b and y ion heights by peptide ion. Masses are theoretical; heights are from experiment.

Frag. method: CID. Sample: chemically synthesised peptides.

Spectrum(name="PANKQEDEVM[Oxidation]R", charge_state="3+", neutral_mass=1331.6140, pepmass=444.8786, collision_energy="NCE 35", productMz=[169.097,175.119,270.150,283.140,322.154,334.672,392.185,411.235,421.223,456.707,506.241,525.748,539.294,550.265,582.769,618.288,665.292,794.335,922.393], h=[11,6,3,6,11,6,40,11,31,3,6,14,9,43,63,100,20,11,9], assignment=["b2","y1","b5 2+","b3","y2","b6 2+","b7 2+","b4","y3","b8 2+","b9 2+","y8 2+","b5","y4","y9 2+","y10 2+","y5","y6","y7"])

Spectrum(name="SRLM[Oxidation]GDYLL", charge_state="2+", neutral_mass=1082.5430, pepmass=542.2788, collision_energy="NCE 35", productMz=[245.186,408.249,476.731,504.260,676.308,839.372,840.417,952.456], h=[6,2,100,3,4,16,5,27], assignment=["y2","y3","b8 2+","b4","b6","b7","y7","b8"])

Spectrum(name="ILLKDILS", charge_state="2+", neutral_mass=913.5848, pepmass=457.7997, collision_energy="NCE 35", productMz=[219.134,227.175,340.259,401.258,405.278,575.340,583.381,688.424,696.465,801.508,809.549], h=[3,39,8,2,39,9,5,100,23,5,60], assignment=["y2","b2","b3","y7 2+","b7 2+","y5","b5","y6","b6","y7","b7"])

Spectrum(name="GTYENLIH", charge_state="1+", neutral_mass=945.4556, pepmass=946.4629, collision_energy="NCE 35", productMz=[269.161,382.245,451.182,496.288,565.225,625.330,678.309,788.394,791.393], h=[4,12,8,45,8,27,67,24,100], assignment=["y2","y3","b4","y4","b5","y5","b6","y6","b7"])

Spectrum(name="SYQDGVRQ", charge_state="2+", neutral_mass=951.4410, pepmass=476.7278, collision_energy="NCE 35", productMz=[147.076,251.103,287.651,303.178,351.680,379.161,402.246,403.693,433.212,459.267,494.188,551.210,574.294,650.278,702.353,806.379], h=[10,38,1,78,87,14,12,1,7,59,18,8,72,33,100,36], assignment=["y1","b2","y5 2+","y2","y6 2+","b3","y3","b7 2+","y7 2+","y4","b4","b5","y5","b6","y6","b7"])

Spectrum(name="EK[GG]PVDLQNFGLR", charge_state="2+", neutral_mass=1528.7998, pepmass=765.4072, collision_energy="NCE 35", productMz=[288.203,345.224,372.188,469.241,481.756,492.293,519.764,568.309,579.817,606.336,621.809,678.351,683.336,700.886,734.394,796.420,847.478,924.479,962.505,1038.521,1061.574,1158.627,1185.590,1355.695], h=[2,8,21,2,1,6,1,3,12,11,1,3,5,9,18,3,19,2,15,2,2,100,1,1], assignment=["y2","y3","b2","b3","y8 2+","y4","b8 2+","b4","y10 2+","y5","b10 2+","b11 2+","b5","y11 2+","y6","b6","y7","b7","y8","b8","y9","y10","b9","b11"])

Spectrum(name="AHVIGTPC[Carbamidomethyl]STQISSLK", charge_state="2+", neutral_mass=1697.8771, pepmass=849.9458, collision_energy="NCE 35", productMz=[308.172,347.229,418.708,421.256,434.261,462.224,478.277,512.748,547.345,560.787,576.777,579.325,611.311,633.319,639.822,675.404,676.378,676.835,696.364,720.351,745.898,776.451,814.427,836.408,863.483,923.440,1023.514,1024.488,1120.567,1152.547,1221.614,1265.631,1278.636,1352.663,1391.720,1439.695,1490.788,1552.779], h=[35,5,2,18,7,1,10,2,8,3,3,37,5,12,5,7,4,3,4,4,8,8,24,5,5,2,3,4,100,3,18,6,57,3,44,2,16,4], assignment=["b3","y3","b8 2+","b4","y4","b9 2+","b5","b10 2+","y5","y10 2+","b11 2+","b6","y11 2+","b12 2+","y12 2+","y6","b7","b13 2+","y13 2+","b14 2+","y14 2+","y7","y15 2+","b8","y8","b9","y9","b10","y10","b11","y11","b12","y12","b13","y13","b14","y14","b15"])

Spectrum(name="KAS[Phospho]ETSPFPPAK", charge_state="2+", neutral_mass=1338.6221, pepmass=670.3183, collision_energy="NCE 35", productMz=[200.139,218.150,315.203,328.692,367.138,372.208,391.160,412.255,422.732,464.694,487.253,496.180,513.221,559.324,561.747,570.752,597.228,606.271,656.377,684.260,743.409,781.313,844.456,928.381,973.499,1025.434,1122.487,1140.497,1193.524,1211.534], h=[8,4,19,1,22,3,11,100,9,10,4,15,14,9,17,14,11,48,51,8,32,1,29,43,39,8,4,13,15,11], assignment=["b2","y2","y3","y6 2+","b3","y7 2+","b7 2+","y4","y8 2+","b8 2+","y9 2+","b4","b9 2+","y5","b10 2+","y10 2+","b5","y11 2+","y6","b6","y7","b7","y8","b8","y9","b9","b10","y10","b11","y11"])